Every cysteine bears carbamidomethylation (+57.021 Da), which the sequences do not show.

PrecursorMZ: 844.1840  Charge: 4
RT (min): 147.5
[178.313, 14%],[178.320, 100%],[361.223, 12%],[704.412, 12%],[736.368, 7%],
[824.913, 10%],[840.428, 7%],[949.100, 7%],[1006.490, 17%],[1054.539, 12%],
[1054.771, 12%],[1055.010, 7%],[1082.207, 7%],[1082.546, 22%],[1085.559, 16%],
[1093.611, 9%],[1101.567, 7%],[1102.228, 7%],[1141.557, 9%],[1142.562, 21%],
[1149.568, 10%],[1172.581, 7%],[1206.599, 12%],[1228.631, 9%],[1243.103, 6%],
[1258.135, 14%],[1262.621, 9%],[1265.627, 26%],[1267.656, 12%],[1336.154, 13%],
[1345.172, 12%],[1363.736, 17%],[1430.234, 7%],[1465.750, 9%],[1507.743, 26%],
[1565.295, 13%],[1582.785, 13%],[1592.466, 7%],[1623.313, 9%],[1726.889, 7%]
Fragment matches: 1149.568 [y23²⁺] | 824.913 [z16²⁺] | 1006.490 [z19²⁺ +HPE] | 1141.557 [z23²⁺] | 1262.621 [z25²⁺ +LE] | 1336.154 [z26²⁺ +F] | 1507.743 [z29²⁺ +VPF] | 361.223 [c3 +VPF] | 704.412 [c6 +VPF] | 1093.611 [c9 +FLE] | 1363.736 [c13] | 1726.889 [c16 +HPE] | 1085.559 [c20²⁺] | 1345.172 [c25²⁺] | 1430.234 [c27²⁺ +AV] | 1465.750 [c28²⁺ +A] | 1565.295 [c30²⁺ +AQ] | 1082.207 [c31³⁺ +D] | 1082.546 [c31³⁺ iso1]
Peptide: VPFVPFFLEGVGGHPELMQADGLHPAVAAQDK (highly likely, 90%)
Modified residues: none
Molecular formula: C156H233N39O43S
Precursor error: +3.1 ppm
Bonds covered: 12 of 31
Neutral mass: 3372.707 Da
Order not shown by the fragments: V1-F3, V4-F6, L8-E9, G10-G13, H14-E16, L17-A20, D21-P25, A26-V27, A29-Q30

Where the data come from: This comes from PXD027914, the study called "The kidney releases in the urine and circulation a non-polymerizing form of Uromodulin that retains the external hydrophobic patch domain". Sample conditions: organism: Homo sapiens; method: Orbitrap Fusion Lumos, trypsin digest, EThcD. Proteolysis: trypsin. Ions fragmented via EThcD.